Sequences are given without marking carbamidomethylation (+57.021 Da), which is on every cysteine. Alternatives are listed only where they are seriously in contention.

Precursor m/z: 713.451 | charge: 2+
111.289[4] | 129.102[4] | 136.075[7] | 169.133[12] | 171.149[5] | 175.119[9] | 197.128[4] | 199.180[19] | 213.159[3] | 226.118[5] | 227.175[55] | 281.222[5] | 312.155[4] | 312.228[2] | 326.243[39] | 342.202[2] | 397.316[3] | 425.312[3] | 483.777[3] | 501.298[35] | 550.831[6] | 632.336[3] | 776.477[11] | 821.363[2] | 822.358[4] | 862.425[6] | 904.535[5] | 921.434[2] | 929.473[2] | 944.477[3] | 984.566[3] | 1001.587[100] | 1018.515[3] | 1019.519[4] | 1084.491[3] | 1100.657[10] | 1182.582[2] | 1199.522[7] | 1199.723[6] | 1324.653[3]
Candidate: LLVVPQGFAVVKR (secure, 99%)
Modified residues: none | Matched intensity: 81% | Backbone bonds with an ion: 6 of 12 | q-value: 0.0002 | Order taken from the database: G7-K12
Fragment annotation: 169.133 int. VP-CO, 175.119 y1, 197.128 int. VP, 199.180 a2, 213.159 int. LV, 226.118 int. PQ, 227.175 b2, 312.228 int. LVV, 326.243 b3, 397.316 a4, 425.312 b4, 501.298 y9^2+, 550.831 y10^2+, 776.477 y7, 904.535 y8, 984.566 y9-NH3, 1001.587 y9, 1100.657 y10, 1199.723 y11

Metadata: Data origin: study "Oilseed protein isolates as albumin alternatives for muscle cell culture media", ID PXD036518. Conditions of this sample: organism: Brassica napus; material: rapeseed protein isolate; extract: alkaline extraction, acid precipitation, soluble at pH 7.2, ultrafiltration 3 kDa. The proteins had been digested by trypsin. Fragment spectra were generated by HCD and measured on Orbitrap Exploris 480.